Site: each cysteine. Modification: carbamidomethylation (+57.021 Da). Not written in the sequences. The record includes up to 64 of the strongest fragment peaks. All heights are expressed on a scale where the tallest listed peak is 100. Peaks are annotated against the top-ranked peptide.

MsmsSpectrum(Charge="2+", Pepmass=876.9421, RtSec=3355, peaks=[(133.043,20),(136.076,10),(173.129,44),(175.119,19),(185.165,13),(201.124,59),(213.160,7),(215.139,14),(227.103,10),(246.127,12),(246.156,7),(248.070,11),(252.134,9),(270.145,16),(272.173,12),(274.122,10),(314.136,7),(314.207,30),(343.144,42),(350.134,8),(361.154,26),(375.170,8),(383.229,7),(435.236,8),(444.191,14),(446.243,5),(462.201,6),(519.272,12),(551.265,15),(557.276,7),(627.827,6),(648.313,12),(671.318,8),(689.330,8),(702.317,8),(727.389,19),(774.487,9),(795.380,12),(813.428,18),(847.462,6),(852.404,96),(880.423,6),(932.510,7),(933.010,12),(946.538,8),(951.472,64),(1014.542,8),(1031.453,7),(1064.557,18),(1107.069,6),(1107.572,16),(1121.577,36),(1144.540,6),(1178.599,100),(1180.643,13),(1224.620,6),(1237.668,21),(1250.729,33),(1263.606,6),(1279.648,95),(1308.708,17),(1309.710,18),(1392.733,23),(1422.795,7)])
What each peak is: {"175.12": "y1", "246.16": "y2", "519.27": "y4", "648.31": "y5", "795.38": "y6", "852.40": "y7", "951.47": "y8", "1064.56": "y9", "1121.58": "y10", "1178.60": "y11", "1279.65": "y12", "1392.73": "y13", "201.12": "b2", "361.15": "b3", "689.33": "b7", "343.14": "b3-H2O", "557.28": "b5-H2O", "671.32": "b7-H2O", "173.13": "a2", "185.17": "internal LV-CO", "213.16": "internal LV", "215.14": "internal LT", "246.13": "internal CL-CO", "248.07": "internal SC", "274.12": "internal CL", "375.17": "internal CLT", "462.20": "internal SCLT", "133.04": "imm(C(cam))"}
Match: ISCLTGGLVGFECLAR
Est. probability: 99%
Also possible: none found
Modified residues: only the fixed ones
Formula: C75H125N21O23S2
Calculated mass: 1751.8699 Da
Intensity explained: 66%
Protein: Slr6110 protein (slr6110, Q6YRP4)
Protein positions: 181-196
Another precursor seems to contribute: TVLVGEYLGNSAIAGPHGDLLLYPR (3+), giving y2 272.17, b3 314.21, y3 435.24, y6 774.49, b9 932.51, y8 946.54, y10 1180.64, y11 1237.67, y12 1308.71

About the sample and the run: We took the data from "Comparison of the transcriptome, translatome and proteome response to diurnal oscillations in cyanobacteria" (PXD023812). The biological material was derived from Synechocystis sp. PCC 6803 substr. GT-I. Sample conditions: strain: PCC 6803 substrain GT-I; material: cells; medium: BG-11; setting: turbidostat photobioreactor, artificial day-night light regime, 7% CO2. Digestion protease: trypsin. Instrument: Q Exactive HF; fragmentation: HCD.